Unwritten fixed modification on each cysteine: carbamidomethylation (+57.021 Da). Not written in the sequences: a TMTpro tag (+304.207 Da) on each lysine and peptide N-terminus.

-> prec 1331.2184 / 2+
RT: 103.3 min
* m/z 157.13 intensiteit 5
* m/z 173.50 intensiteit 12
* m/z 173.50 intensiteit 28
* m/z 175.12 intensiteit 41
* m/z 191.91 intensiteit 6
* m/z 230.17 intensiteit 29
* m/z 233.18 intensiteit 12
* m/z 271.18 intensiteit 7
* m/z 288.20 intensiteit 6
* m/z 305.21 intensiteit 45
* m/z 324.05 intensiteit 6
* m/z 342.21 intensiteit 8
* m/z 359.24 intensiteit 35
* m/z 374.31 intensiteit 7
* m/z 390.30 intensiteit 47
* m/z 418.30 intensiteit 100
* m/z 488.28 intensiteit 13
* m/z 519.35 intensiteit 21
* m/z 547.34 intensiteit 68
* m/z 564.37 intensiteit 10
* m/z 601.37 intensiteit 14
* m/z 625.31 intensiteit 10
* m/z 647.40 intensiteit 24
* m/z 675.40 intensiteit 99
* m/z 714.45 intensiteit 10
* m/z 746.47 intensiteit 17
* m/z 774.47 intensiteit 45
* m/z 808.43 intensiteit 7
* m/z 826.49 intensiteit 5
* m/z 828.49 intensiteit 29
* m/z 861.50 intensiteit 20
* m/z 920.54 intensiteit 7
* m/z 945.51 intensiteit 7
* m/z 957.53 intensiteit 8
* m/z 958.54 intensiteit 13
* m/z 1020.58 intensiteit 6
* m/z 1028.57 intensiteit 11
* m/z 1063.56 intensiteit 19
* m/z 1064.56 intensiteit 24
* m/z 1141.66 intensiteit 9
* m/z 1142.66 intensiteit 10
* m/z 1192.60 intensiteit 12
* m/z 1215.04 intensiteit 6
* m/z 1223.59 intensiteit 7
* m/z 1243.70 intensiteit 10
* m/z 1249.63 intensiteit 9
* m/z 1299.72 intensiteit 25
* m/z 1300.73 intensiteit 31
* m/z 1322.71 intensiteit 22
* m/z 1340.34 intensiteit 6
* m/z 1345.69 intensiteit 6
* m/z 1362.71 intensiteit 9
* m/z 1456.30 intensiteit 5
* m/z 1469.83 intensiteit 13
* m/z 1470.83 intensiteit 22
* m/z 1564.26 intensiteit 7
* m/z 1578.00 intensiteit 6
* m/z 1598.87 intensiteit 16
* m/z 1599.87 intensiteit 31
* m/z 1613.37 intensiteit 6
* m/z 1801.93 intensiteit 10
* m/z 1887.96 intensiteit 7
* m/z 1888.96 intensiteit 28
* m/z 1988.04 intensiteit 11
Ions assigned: 175.12 y(1)+ +R, 288.20 y(2)+ +L, 359.24 y(3)+ +A, 488.28 y(4)+ +E, 601.37 y(5)+ +L, 714.45 y(6)+ +L, 828.49 y(7)+ +N, 957.53 y(8)+ +E, 1028.57 y(9)+ +A, 1141.66 y(10)+ +L, 1299.72 y(12)+ +GT, 1469.83 y(14)+ +GI, 1598.87 y(15)+ +E, 1887.96 y(18)+ +SSD, 418.30 b(1)+ +L, 547.34 b(2)+ +E, 675.40 b(3)+ +Q, 774.47 b(4)+ +V, 861.50 b(5)+ +S, 1063.56 b(7)+ +SD, 1192.60 b(8)+ +E, 1249.63 b(9)+ +G, 1362.71 b(10)+ +I, 271.18 y(2)-NH3+, 342.21 y(3)-NH3+, 1345.69 b(10)-NH3+, 390.30 a(1)+, 519.35 a(2)+, 647.40 a(3)+, 746.47 a(4)+, 1322.71 prec-NH3++, 305.21 whole tag, 1064.56 b(7)+ iso1, 1142.66 y(10)+ iso1, 1300.73 y(12)+ iso1, 1470.83 y(14)+ iso1, 1599.87 y(15)+ iso1
Putative peptide: LEQVSSDEGIGTLAENLLEALR [0.99]
PTMs: only the fixed ones | Elemental formula: C108[13C]7H194N28[15N]2O41 | Calculated monoisotopic mass: 2660.4193 Da | Matched intensity: 78% | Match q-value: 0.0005 | Organism: Rattus norvegicus | Measured neutral mass: 2660.422 Da

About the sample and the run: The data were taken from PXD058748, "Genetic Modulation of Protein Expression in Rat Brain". organism=Rattus norvegicus. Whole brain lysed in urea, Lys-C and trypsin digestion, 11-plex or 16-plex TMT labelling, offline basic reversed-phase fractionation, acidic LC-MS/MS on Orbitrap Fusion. Experimental condition: material: whole brain. Cleaved with trypsin. Run on Orbitrap Fusion, fragmented with HCD.